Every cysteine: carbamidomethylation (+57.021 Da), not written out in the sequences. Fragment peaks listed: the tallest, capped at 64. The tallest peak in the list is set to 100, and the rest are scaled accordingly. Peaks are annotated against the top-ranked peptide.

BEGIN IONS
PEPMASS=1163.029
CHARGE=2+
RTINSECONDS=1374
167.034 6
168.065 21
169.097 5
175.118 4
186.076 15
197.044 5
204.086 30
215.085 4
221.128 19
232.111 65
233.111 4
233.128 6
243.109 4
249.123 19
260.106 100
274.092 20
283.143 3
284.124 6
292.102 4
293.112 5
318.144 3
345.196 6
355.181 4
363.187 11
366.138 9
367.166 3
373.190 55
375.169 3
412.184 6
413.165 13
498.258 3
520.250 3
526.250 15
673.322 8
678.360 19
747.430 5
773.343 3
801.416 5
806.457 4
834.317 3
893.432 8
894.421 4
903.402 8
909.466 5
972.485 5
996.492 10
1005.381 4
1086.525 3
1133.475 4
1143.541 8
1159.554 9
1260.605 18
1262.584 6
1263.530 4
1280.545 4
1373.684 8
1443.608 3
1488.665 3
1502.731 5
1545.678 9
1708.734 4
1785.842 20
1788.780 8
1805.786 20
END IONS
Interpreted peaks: 363.187 [y(3) +SEK]; 526.250 [y(4) +Y]; 673.322 [y(5) +F]; 801.416 [y(6) +K]; 972.485 [y(8) +GN]; 1086.525 [y(9) +N]; 1143.541 [y(10) +G]; 1488.665 [y(13) +GCQ]; 1545.678 [y(14) +G]; 773.343 [y(14)^2+]; 1708.734 [y(15) +Y]; 1805.786 [y(16) +P]; 903.402 [y(16)^2+]; 260.106 [b(2) +CV]; 373.190 [b(3) +L]; 520.250 [b(4) +F]; 894.421 [b(8)]; 1788.780 [y(16)-NH3]; 355.181 [b(3)-H2O]; 232.111 [a(2)]; 345.196 [a(3)]; 318.144 [int. PYG]; 375.169 [int. PYGG]; 233.111 [a(2) iso1]
Top candidate: CVLFPYGGCQGNGNKFYSEK
P(correct): 99%
Modifications: only the fixed ones | Molecular formula: C103H149N27O31S2 | Calculated monoisotopic mass: 2324.0354 Da | Explained intensity: 51% | Backbone bonds with an ion: 14 of 19 | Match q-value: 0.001 | Organism: Homo sapiens | Precursor neutral mass: 2324.043 Da

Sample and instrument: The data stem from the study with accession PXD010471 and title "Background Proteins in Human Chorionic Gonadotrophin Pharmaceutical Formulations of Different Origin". The sample analysed here came from Homo sapiens. Proteins were subjected to digestion with trypsin. Spectra from Q Exactive, fragmentation method HCD.